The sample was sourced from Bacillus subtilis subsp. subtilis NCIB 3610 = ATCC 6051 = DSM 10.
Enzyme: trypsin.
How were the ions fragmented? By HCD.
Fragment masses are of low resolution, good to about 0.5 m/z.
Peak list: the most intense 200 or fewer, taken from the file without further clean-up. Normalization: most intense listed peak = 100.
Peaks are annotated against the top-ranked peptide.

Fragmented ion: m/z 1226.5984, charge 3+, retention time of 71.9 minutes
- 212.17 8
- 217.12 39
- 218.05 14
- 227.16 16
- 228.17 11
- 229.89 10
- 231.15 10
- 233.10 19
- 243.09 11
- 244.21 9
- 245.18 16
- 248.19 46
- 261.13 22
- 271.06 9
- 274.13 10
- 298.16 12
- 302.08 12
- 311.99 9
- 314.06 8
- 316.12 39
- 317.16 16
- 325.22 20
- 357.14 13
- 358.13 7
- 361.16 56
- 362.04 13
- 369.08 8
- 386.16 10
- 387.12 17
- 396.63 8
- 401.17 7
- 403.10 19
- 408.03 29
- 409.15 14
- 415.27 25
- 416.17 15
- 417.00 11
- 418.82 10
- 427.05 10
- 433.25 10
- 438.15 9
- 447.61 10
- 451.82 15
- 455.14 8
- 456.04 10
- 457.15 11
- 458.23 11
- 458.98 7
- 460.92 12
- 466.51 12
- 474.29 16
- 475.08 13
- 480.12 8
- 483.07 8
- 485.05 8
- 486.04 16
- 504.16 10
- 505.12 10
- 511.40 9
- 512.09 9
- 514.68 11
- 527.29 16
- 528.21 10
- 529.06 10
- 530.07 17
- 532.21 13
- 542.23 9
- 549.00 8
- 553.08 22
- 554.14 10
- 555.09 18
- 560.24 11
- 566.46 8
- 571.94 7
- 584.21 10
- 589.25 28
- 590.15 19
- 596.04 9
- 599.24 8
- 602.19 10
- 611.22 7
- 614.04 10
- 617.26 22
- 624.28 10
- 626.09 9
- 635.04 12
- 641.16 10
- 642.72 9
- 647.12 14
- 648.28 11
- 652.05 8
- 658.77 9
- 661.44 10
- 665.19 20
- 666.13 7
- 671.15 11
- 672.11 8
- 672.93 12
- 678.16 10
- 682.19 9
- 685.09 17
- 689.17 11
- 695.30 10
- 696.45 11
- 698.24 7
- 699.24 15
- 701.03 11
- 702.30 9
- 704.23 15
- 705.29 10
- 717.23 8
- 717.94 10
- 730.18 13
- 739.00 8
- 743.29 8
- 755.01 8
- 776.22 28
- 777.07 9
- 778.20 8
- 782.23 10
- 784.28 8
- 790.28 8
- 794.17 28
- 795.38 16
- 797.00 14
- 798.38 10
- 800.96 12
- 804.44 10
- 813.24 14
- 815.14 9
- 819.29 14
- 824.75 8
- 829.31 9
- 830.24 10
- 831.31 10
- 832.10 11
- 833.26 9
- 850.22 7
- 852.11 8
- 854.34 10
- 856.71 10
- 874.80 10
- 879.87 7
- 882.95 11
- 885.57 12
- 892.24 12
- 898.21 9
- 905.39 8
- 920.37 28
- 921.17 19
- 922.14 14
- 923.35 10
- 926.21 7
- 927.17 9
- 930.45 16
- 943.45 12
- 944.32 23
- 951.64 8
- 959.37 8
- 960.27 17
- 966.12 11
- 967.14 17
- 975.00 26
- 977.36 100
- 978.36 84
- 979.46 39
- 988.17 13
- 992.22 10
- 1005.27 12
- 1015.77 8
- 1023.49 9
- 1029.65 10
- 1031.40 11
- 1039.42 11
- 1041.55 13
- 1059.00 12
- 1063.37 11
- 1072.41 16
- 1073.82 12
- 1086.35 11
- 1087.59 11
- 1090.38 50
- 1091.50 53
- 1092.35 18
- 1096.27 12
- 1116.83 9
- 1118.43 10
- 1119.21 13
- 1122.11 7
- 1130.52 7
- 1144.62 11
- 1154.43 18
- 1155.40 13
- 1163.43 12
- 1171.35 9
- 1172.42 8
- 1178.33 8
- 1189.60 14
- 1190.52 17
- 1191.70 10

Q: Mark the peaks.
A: {"217.12": "b2", "248.19": "y2", "316.12": "b3", "361.16": "y3", "362.04": "y3 13C", "403.10": "b4", "474.29": "y4", "532.21": "b5-H2O", "589.25": "y5", "665.19": "b6", "666.13": "b6 13C", "704.23": "y6", "776.22": "b7-H2O", "777.07": "b7-H2O 13C", "794.17": "b7", "819.29": "y7", "920.37": "y8", "930.45": "y17^2+", "977.36": "y9", "1090.38": "y10", "1118.43": "b10", "1189.60": "y11"}

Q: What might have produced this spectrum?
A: SEVSFDEPLNIDWDGNELLLSDVLGTDDDIITK, confident, 99%

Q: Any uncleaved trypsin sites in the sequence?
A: The peptide contains none.

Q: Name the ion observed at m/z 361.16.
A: m/z 361.16 = y3; the last 3 residues (ITK), charge 1+.

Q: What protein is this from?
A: RNA polymerase sigma-E factor (sigE, P06222), residues 134 to 166.

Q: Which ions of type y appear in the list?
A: y2, y3, y4, y5, y6, y7, y8, y9, y10, y11 and y17.